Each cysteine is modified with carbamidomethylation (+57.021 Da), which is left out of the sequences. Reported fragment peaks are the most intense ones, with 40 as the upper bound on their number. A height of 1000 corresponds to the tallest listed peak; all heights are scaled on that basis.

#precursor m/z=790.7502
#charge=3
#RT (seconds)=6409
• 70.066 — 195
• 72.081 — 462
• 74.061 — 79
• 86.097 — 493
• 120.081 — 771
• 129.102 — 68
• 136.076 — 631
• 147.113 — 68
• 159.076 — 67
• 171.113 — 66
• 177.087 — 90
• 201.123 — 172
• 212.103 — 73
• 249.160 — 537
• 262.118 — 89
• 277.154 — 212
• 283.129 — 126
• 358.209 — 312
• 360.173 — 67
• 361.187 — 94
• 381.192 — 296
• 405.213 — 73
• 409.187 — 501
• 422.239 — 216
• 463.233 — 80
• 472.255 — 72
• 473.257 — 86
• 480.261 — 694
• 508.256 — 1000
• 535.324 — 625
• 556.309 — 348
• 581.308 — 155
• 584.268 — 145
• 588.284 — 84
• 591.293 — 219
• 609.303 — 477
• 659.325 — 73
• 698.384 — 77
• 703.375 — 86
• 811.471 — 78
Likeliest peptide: YIPGGPILPGTVNDATTFPTPNK - 0.90
Modifications: none
Chemical formula: C109H168N26O33
Calculated monoisotopic mass: 2369.2267 Da
Explained intensity: 57%
Bond coverage: 7 of 22
From protein: Succinate dehydrogenase [ubiquinone] cytochrome b small subunit (CNAG_06723, J9VI58)
Position in protein: 54-76
Precursor neutral mass: 2369.229 Da
Order not shown by the fragments: Y1-I2, P3-I7, P9-T17, P19-T20, P21-N22
Assigned peaks:
70.066  P immonium
72.081  V immonium
74.061  y1^2+
86.097  L/I immonium
120.081  F immonium
129.102  y1-H2O
136.076  Y immonium
147.113  y1
159.076  internal-GT
201.123  internal-TV
212.103  internal-PN
249.160  a2
277.154  b2
358.209  y3
422.239  internal-PGGPI
535.324  internal-PGGPIL
556.309  y5
584.268  internal-PGTVND
698.384  b7
703.375  y6
811.471  b8

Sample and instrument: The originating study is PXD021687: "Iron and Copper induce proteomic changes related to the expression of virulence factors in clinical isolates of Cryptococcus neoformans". Organism: Cryptococcus neoformans VNI. Sample details: strain: clinical isolate 2807 (VNI); material: cytoplasmic protein extract of yeast cells; medium: minimal medium. The peptides come from proteins digested with trypsin. What were the spectra measured on? Q Exactive HF.